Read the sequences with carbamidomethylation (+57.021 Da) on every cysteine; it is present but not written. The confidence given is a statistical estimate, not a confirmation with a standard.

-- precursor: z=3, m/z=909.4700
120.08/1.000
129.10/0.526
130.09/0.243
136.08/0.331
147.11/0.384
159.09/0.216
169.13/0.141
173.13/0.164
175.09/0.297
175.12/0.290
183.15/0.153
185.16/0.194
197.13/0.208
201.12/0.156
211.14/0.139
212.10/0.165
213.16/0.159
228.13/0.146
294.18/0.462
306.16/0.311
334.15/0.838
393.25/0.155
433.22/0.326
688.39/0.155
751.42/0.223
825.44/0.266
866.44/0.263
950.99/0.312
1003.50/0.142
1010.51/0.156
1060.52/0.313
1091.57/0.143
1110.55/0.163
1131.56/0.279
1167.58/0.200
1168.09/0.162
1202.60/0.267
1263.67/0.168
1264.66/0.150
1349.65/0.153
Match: FWVLAAHPNLNLFAAGHDGGMIVFK via the M+1 peak
Estimated probability: 90%
Close rivals: none
Elemental formula: C130H189N33O30S | Matched intensity: 78% | Backbone bonds with an ion: 16 of 24 | Protein match: Coatomer subunit alpha (COPA, P53621) | Species: Homo sapiens | Neutral mass: 2725.388 Da (M+1 peak) | Order taken from the database: F1-W2, L4-A6, P8-N11, G19-M21
Identified fragments: immonium F at 120.08; y1-H2O at 129.10; y1-NH3 at 130.09; y1 at 147.11; immonium W at 159.09; int VL-CO at 185.16; y3++ at 197.13; int PN at 212.10; int VL at 213.16; int NL at 228.13; y2 at 294.18; a2 at 306.16; b2 at 334.15; y3 at 393.25; b3 at 433.22; b6 at 688.39; y7 at 751.42; b7 at 825.44; y8 at 866.44; y18++ at 950.99; y9 at 1003.50; y19-H2O++ at 1010.51; y10 at 1060.52; b21++ at 1110.55; y11 at 1131.56; y12 at 1202.60; b11 at 1263.67; y13 at 1349.65

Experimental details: The sample comes from Homo sapiens. The proteins underwent trypsin digestion. The spectra were recorded with HCD fragmentation.